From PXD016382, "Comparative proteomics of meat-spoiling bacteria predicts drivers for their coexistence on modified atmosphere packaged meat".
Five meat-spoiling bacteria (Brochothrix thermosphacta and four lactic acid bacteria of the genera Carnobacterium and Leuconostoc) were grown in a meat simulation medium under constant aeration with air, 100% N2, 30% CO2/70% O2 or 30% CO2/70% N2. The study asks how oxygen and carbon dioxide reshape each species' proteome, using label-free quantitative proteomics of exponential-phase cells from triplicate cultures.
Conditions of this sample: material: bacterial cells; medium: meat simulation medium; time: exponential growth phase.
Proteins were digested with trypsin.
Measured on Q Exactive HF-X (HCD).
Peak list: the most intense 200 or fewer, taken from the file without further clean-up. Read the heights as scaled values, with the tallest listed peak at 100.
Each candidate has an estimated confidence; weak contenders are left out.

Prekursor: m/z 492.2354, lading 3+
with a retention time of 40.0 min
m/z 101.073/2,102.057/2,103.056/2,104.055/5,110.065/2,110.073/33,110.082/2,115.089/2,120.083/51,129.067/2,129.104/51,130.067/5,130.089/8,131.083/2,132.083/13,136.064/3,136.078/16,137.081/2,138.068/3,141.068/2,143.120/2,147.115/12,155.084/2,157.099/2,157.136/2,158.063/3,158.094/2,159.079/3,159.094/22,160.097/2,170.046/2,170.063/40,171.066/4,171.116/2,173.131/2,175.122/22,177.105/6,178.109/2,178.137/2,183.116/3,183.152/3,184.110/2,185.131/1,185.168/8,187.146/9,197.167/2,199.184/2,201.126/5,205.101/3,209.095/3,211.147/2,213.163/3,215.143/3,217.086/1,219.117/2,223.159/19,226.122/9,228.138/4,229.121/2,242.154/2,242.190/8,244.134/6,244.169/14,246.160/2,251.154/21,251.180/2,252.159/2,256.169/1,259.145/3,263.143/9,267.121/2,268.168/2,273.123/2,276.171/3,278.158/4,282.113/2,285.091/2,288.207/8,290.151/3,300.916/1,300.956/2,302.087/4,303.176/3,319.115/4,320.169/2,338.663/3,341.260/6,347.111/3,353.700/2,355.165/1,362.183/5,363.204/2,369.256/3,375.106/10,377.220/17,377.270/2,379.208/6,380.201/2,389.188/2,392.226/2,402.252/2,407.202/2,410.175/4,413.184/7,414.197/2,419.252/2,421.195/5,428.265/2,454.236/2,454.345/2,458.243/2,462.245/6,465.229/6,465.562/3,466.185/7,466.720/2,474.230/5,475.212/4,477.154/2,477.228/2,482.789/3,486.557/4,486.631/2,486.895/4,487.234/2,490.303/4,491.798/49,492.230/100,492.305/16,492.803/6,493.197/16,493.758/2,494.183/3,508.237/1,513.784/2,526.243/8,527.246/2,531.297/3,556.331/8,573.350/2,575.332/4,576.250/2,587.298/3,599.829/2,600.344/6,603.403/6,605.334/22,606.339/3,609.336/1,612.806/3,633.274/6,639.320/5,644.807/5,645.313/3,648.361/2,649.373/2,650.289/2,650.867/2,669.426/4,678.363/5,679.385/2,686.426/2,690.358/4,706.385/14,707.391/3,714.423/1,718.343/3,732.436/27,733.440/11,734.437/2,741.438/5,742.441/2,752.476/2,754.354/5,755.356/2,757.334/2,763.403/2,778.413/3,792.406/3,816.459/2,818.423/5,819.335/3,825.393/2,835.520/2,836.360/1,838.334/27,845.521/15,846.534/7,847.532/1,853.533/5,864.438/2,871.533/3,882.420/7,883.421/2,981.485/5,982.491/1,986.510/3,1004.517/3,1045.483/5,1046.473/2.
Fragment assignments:
147.115 → y1
278.158 → y2
379.208 → y3
526.243 → y4
639.320 → y5
320.169 → y5^2
754.354 → y6
825.393 → y7
882.420 → y8
1045.483 → y9
587.298 → y10^2
644.807 → y11^2
650.289 → b5
836.360 → b7
129.104 → y1-H2O
130.089 → y1-NH3
362.183 → y3-NH3
462.245 → y4-CH4SO
508.237 → y4-H2O
575.332 → y5-CH4SO
690.358 → y6-CH4SO
818.423 → y8-CH4SO
981.485 → y9-CH4SO
612.806 → y11-CH4SO^2
413.184 → b3-NH3
576.250 → b4-NH3
633.274 → b5-NH3
819.335 → b7-NH3
410.175 → b7-NH3^2
466.720 → b8-NH3^2
486.557 → parent-NH3^3
104.055 → M immonium
136.078 → Y immonium
159.094 → W immonium
137.081 → Y immonium 13C
160.097 → W immonium 13C
486.895 → parent-NH3^3 13C
487.234 → parent-NH3^3 13C2
527.246 → y4 13C
645.313 → y11^2 13C
755.356 → y6 13C
883.421 → y8 13C
982.491 → y9-CH4SO 13C
Call: WDKYGADLM[+15.9949]TMK
Confidence: 98%
Theoretical neutral mass: 1473.6632 Da
Share of listed intensity explained: 21%
Bonds covered: 11 of 11
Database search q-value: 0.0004